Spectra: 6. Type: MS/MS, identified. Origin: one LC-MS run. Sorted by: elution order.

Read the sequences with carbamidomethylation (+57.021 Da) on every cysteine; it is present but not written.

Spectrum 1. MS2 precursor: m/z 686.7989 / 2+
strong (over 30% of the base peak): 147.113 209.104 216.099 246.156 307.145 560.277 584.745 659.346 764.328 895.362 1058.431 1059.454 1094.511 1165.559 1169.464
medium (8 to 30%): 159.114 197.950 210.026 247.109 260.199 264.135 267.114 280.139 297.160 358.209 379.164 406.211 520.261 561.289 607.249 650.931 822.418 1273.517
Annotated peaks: {"y1 +K": 147.113, "y2 +C": 307.145, "y3 +V": 406.211, "y4 +N": 520.261, "y6 +DE": 764.328, "y7 +M": 895.362, "y8 +Y": 1058.431, "y10 +SQ": 1273.517, "y9-NH3": 1169.464, "y9-H2O++": 584.745, "b3-H2O": 297.160, "a2": 159.114, "int(SQ)": 216.099, "int(SQY)": 379.164}
Putative peptide: VSQYMDENVCK
Match probability: 0.99
Modified residues: only the fixed ones | Molecular formula: C56H89N15O21S2 | Matched intensity: 49% | Cleavages seen: 8 of 10

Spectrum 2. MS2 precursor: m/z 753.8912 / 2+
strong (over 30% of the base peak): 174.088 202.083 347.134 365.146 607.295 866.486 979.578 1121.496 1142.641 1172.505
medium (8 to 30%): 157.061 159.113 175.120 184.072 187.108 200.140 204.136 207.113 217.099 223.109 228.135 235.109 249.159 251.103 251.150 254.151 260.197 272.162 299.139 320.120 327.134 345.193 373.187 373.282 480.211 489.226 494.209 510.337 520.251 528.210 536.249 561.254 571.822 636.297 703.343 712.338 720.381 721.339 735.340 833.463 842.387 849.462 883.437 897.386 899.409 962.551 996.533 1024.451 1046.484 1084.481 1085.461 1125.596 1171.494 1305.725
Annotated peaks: {"y2 +LK": 260.197, "y3 +L": 373.282, "y4 +H": 510.337, "y7 +NNQ": 866.486, "y8 +I": 979.578, "y9 +Y": 1142.641, "y9++": 571.822, "b2 +NS": 202.083, "b3 +Y": 365.146, "b4 +Y": 528.210, "y7-NH3": 849.462, "y8-NH3": 962.551, "b2-H2O": 184.072, "b3-H2O": 347.134, "a2": 174.088, "int(IN-CO)": 200.140, "int(SY-CO)": 223.109, "int(IN)": 228.135, "int(SY)": 251.103, "int(HL)": 251.150, "int(YY-CO)": 299.139, "int(YY)": 327.134, "int(NNQH)": 494.209}
Putative peptide: NSYYINNQHLLK
Match probability: 0.99
Modified residues: none | Molecular formula: C68H103N19O20 | Matched intensity: 53% | Cleavages seen: 7 of 11
Probable second peptide in the scan: GLTLPSESPSESSSK, charge 2, m/z 753.37; its peaks: b3 272.162, y7 721.339, y10 1024.451, y11 1121.496

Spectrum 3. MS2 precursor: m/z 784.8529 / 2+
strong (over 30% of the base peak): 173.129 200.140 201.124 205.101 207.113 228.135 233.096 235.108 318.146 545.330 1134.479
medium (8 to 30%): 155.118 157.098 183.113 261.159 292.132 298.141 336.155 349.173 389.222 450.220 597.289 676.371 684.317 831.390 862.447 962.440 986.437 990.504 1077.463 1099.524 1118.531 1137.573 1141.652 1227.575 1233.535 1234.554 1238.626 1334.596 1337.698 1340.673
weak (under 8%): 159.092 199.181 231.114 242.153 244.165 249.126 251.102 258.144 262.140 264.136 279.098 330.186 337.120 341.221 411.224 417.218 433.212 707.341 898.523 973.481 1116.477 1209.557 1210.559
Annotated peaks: {"y2 +DK": 262.140, "y3 +S": 349.173, "y4 +T": 450.220, "y5 +F": 597.289, "y6 +S": 684.317, "y7 +F": 831.390, "y8 +M": 962.440, "y9 +D": 1077.463, "y10 +G": 1134.479, "y12 +TV": 1334.596, "b2 +SF": 235.108, "b3 +T": 336.155, "y10-H2O": 1116.477, "b3-H2O": 318.146, "b4-H2O": 417.218, "a2": 207.113, "int(VG)": 157.098, "int(TV-CO)": 173.129, "int(TV-H2O)": 183.113, "int(TV)": 201.124, "int(FT-H2O)": 231.114, "int(FT)": 249.126, "int(TVG)": 258.144}
Putative peptide: SFTVGDMFSFTSDK
Match probability: 0.99
Modified residues: none | Molecular formula: C70H101N15O24S | Matched intensity: 51% | Cleavages seen: 11 of 13
Probable second peptide in the scan: TMVTFQWMPSTIK, charge 2, m/z 785.40; its peaks: b2 233.096, b4 433.212, y5 545.330, y6 676.371, y7 862.447, y8 990.504, y9 1137.573, y10 1238.626, y11 1337.698

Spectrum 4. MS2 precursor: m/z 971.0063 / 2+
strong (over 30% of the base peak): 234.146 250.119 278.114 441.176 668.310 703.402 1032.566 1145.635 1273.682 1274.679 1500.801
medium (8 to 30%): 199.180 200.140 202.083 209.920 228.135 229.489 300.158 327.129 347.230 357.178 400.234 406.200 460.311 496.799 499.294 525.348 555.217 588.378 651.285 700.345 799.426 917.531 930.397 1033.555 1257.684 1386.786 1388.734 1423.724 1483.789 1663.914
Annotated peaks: {"y2 +SK": 234.146, "y3 +I": 347.230, "y4 +L": 460.311, "y5 +Q": 588.378, "y6 +D": 703.402, "y8 +TI": 917.531, "y9 +D": 1032.566, "y10 +L": 1145.635, "y11 +Q": 1273.682, "y12 +L": 1386.786, "y13 +N": 1500.801, "y14 +Y": 1663.914, "b2 +NY": 278.114, "b3 +Y": 441.176, "b4 +N": 555.217, "b5 +L": 668.310, "y13-NH3": 1483.789, "b5-NH3": 651.285, "a2": 250.119, "int(NL-CO)": 200.140, "int(NL)": 228.135, "int(QLD)": 357.178, "y11 13C": 1274.679}
Putative peptide: NYYNLQLDTIDQLISK
Match probability: 0.99
Modified residues: none | Molecular formula: C87H137N21O29 | Matched intensity: 77% | Cleavages seen: 12 of 15

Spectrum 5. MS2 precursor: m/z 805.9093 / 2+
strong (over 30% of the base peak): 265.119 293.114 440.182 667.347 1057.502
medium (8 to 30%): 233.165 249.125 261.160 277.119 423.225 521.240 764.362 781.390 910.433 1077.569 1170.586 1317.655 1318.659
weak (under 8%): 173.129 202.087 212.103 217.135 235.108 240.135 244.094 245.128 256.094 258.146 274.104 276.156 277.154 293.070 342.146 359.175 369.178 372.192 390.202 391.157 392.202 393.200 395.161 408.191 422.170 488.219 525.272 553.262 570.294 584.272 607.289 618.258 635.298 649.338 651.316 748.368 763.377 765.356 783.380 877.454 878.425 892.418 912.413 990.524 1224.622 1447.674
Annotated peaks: {"y3 +CTK": 408.191, "y6 +ENI": 764.362, "y7 +L": 877.454, "y8 +L": 990.524, "y9 +S": 1077.569, "y10 +F": 1224.622, "b3 +EGS": 274.104, "y3-NH3": 391.157, "b3-H2O": 256.094, "b4-H2O": 369.178, "b13-NH3": 1447.674}
Putative peptide: EGSLFSLLENICTK
Match probability: 0.90
Modified residues: only the fixed ones | Molecular formula: C70H115N17O24S | Matched intensity: 8% | Cleavages seen: 7 of 13
Probable second peptide in the scan: YEFLFENPFFEK, charge 2, m/z 805.38; its peaks: y2 276.156, b2 293.114, y3 423.225, b3 440.182, y4 570.294, y5 667.347, y6 781.390, y7 910.433, y8 1057.502, y9 1170.586, y10 1317.655

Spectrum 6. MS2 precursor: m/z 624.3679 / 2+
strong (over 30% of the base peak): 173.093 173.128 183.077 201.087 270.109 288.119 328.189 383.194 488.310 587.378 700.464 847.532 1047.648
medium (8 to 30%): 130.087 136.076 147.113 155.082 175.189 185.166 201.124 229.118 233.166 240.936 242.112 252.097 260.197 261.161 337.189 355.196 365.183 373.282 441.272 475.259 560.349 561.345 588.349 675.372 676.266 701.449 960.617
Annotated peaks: {"y1 +K": 147.113, "y2 +I": 260.197, "y3 +L": 373.282, "y4 +D": 488.310, "y5 +V": 587.378, "y6 +L": 700.464, "y7 +F": 847.532, "y8 +L": 960.617, "y9 +S": 1047.648, "b2 +EA": 201.087, "b3 +S": 288.119, "y1-NH3": 130.087, "b2-H2O": 183.077, "b3-H2O": 270.109, "b4-H2O": 383.194, "a2": 173.093, "int(SL-CO)": 173.128, "int(SL)": 201.124, "int(DL)": 229.118, "int(LF-CO)": 233.166, "int(LF)": 261.161, "int(LVD)": 328.189, "int(LVDL)": 441.272, "int(FLVD)": 475.259}
Putative peptide: EASLFLVDLIK
Match probability: 0.99
Modified residues: none | Molecular formula: C59H98N12O17 | Matched intensity: 77% | Cleavages seen: 9 of 10

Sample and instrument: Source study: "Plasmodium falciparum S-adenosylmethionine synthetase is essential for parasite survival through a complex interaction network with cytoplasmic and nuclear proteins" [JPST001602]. The sample: organism: Plasmodium falciparum; strain: NF54; extract: streptavidin pull-down of biotinylated proteins; method: nanoLC-MS/MS Orbitrap Exploris 480 DDA positive mode. The protease here was trypsin. Peptides were fragmented with HCD.